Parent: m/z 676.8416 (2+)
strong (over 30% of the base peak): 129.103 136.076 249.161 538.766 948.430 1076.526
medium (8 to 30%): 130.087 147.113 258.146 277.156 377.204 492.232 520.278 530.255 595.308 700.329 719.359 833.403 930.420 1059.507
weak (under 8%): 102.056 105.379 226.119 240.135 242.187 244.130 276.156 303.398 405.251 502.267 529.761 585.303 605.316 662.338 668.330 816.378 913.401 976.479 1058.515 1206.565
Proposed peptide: YIKDNGGIDTEK (prob. 0.99)
Modifications: none
Elemental formula: C58H93N15O22
Theoretical neutral mass: 1351.6620 Da
Matched intensity: 94%
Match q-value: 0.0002
Measured neutral mass: 1351.669 Da
Ion assignments:
y1: 147.113
y2: 276.156
y3: 377.204
y4: 492.232
y5: 605.316
y6: 662.338
y7: 719.359
y8: 833.403
y9: 948.430
y10: 1076.526
y10^2: 538.766
y11^2: 595.308
b2: 277.156
b3: 405.251
b4: 520.278
b9: 976.479
b11: 1206.565
y1-18: 129.103
y1-17: 130.087
y2-18: 258.146
y8-17: 816.378
y9-18: 930.420
y10-18: 1058.515
y10-18^2: 529.761
b4-18: 502.267
b10-18: 1059.507
a2: 249.161
prec-17^2: 668.330
IK internal: 242.187
KD internal: 244.130
immonium E: 102.056
immonium Y: 136.076

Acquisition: The sample is from Drosophila melanogaster. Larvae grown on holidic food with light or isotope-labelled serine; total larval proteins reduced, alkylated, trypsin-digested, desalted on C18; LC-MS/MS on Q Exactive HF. Enzyme: trypsin. MS/MS fragmentation: HCD.